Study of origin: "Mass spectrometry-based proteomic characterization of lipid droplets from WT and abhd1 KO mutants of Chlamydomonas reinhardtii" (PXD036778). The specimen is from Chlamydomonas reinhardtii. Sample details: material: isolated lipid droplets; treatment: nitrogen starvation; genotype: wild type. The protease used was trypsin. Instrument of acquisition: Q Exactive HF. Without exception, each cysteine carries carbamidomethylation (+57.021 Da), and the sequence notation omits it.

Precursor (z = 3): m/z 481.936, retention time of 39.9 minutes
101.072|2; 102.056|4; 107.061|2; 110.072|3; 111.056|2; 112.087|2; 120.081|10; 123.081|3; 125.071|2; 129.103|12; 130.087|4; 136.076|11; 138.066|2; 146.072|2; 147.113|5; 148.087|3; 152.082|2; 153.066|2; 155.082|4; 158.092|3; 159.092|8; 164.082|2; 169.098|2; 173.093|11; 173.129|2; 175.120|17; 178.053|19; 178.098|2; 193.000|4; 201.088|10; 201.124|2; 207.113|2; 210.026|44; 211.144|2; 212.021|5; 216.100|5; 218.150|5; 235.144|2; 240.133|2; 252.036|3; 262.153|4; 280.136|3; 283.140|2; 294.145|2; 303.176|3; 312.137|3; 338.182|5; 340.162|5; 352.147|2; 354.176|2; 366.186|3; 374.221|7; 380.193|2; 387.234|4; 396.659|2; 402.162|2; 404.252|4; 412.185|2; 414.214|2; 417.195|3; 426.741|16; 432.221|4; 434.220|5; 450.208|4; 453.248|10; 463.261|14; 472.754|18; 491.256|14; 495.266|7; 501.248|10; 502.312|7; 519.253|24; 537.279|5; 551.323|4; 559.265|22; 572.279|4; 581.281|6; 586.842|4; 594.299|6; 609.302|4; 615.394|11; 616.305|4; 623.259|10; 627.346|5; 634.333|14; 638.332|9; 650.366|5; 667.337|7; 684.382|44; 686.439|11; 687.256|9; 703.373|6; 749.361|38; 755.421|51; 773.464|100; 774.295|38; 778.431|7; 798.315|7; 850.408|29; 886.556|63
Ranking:
1) AEAASQLSALKAQR (prob. 99%)
Mods: none; Theoretical neutral mass: 1442.7841 Da; Explained intensity: 28%; Cleavages seen: 11 of 13; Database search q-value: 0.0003; Protein: Uncharacterized protein (CHLRE_10g444800v5, A8IHW6); Taxon: Chlamydomonas reinhardtii; Precursor neutral mass: 1442.786 Da
Peak identities: imm Q 101.072, imm E 102.056, imm R-NH3 112.087, y1-NH3+ 158.092, a2+ 173.093, y1+ 175.120, b2+ 201.088, y2+ 303.176, y3+ 374.221, y7++ 387.234, b5-H2O+ 412.185, y4+ 502.312, y10++ 551.323, y11++ 586.842, y5+ 615.394, y6+ 686.439, y7+ 773.464, y8+ 886.556